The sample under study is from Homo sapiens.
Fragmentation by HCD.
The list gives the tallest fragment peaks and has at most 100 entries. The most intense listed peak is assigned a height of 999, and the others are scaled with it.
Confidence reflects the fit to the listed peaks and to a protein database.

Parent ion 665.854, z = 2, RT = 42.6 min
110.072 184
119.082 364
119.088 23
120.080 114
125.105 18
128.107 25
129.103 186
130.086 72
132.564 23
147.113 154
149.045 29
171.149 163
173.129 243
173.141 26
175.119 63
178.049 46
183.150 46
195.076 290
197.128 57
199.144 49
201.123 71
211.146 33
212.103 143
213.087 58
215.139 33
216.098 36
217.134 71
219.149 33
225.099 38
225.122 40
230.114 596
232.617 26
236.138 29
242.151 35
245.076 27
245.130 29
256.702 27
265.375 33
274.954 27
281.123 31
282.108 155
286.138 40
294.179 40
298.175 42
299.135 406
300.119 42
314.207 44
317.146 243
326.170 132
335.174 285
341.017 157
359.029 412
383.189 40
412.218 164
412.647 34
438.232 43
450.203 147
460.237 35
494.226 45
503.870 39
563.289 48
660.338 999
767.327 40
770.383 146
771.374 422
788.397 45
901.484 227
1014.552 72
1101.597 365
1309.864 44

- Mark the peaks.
  y_1+ 147.113; y_3+ 335.174; y_4+ 450.203; y_5+ 563.289; y_6+ 660.338; y_7+ 788.397; y_8+ 901.484; y_10+ 1101.597; b_2+ 230.114; b_3+ 317.146; y_1-H2O+ 129.103; y_1-NH3+ 130.086; y_7-H2O+ 770.383; y_7-NH3+ 771.374; b_2-H2O+ 212.103; b_2-NH3+ 213.087; b_3-H2O+ 299.135; b_3-NH3+ 300.119; b_4-H2O+ 412.218; internal-SL-CO 173.129; internal-PI-CO 183.150; internal-SL 201.123; internal-PI 211.146; internal-QS 216.098; internal-IQ 242.151; internal-IDG 286.138; internal-SLI 314.207; internal-PID 326.170

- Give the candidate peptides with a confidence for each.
  TQSLIQPIDGMK, probability 99%

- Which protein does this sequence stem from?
  Cerberus (CER1, O95813), residues 109 to 120.

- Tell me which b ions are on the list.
  b2 and b3.

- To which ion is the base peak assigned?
  m/z: 660.338 | Ion: y_6+ | Description: the last 6 residues (PIDGMK), charge 1+